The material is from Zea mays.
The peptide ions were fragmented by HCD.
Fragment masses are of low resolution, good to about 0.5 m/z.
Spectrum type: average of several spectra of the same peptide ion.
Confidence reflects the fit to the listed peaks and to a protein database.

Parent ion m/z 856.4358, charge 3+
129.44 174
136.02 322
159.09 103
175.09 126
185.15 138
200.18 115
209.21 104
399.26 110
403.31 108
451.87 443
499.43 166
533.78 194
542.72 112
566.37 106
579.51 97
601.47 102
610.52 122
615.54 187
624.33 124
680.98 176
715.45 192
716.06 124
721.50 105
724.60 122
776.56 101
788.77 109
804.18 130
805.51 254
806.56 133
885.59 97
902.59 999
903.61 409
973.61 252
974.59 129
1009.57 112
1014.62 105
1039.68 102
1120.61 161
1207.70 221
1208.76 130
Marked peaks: y1+ (175.09), y5+ (579.51), y7+ (805.51), y7++ (403.31), y8+ (902.59), y8++ (451.87), y9+ (973.61), y10+ (1120.61), y11+ (1207.70), b6+ (721.50), b8++ (499.43), b10++ (624.33), b11++ (680.98), b12++ (724.60), y8-NH3+ (885.59), b2-NH3+ (209.21), b5-H2O+ (566.37), b12-H2O++ (715.45), imm(Y) (136.02), y7+ iso1 (806.56), y8+ iso1 (903.61), y9+ iso1 (974.59), y11+ iso1 (1208.76)
Peptide matches:
1. KPTQEHYLSYLSFAPPEVTFGR - near certain, 99%
Elemental formula: C120H175N29O34 | Monoisotopic mass: 2566.2856 Da | Intensity explained: 70% | Cleavages seen: 10 of 21 | Order not fixed by the main ion series: K1-H6, Y7-L8, S9-Y10, P16-E17, V18-G21